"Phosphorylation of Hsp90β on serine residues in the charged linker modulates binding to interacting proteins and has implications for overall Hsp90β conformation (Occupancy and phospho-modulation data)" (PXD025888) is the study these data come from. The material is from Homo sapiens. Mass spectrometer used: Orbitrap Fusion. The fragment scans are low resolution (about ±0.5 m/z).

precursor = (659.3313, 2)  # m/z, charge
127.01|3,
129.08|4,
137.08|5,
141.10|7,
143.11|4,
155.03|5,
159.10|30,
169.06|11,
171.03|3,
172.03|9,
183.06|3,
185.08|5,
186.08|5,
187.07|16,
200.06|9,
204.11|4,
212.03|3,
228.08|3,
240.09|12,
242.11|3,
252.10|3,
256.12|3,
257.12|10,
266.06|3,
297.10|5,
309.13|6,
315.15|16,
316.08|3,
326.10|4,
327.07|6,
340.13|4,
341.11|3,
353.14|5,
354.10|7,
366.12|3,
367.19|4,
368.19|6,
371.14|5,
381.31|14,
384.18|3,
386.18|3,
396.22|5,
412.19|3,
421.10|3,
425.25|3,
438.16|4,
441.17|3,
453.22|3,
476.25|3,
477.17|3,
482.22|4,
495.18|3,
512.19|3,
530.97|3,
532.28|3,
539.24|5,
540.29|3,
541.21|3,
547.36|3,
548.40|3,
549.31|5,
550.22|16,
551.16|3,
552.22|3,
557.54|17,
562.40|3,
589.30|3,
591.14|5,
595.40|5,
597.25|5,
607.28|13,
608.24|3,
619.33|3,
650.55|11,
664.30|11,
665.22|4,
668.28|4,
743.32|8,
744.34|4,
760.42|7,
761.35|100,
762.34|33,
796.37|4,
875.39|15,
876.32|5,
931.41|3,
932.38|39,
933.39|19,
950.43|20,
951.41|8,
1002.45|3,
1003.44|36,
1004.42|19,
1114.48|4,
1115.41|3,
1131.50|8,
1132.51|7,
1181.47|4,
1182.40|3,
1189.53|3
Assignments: 185.08 (y1), 242.11 (y2), 396.22 (y4), 453.22 (y5), 550.22 (y6), 607.28 (y7), 664.30 (y8), 761.35 (y9), 381.31 (y9^2), 875.39 (y10), 932.38 (y11), 1003.44 (y12), 1131.50 (y13), 187.07 (b2), 315.15 (b3), 386.18 (b4), 532.28 (y6-18), 589.30 (y7-18), 1114.48 (y13-17), 169.06 (b2-18), 297.10 (b3-18), 368.19 (b4-18), 425.25 (b5-18), 539.24 (b6-18), 1002.45 (b12-17), 159.10 (a2), 650.55 (prec-18^2), 551.16 (y6 13C), 608.24 (y7 13C), 665.22 (y8 13C), 762.34 (y9 13C), 876.32 (y10 13C), 933.39 (y11 13C), 1004.42 (y12 13C), 1132.51 (y13 13C)
Possible identities: {"SVQAGNPGGPGPGGR(+10.01)": 0.99}
Chemical formula: C47[13C]6H86N16[15N]4O19
Calculated monoisotopic mass: 1316.6461 Da
Error: +1.5 ppm
Explained intensity: 61%
Protein match: Far upstream element-binding protein 1 (FUBP1, Q96AE4)
Protein positions: 345-359
Species: Homo sapiens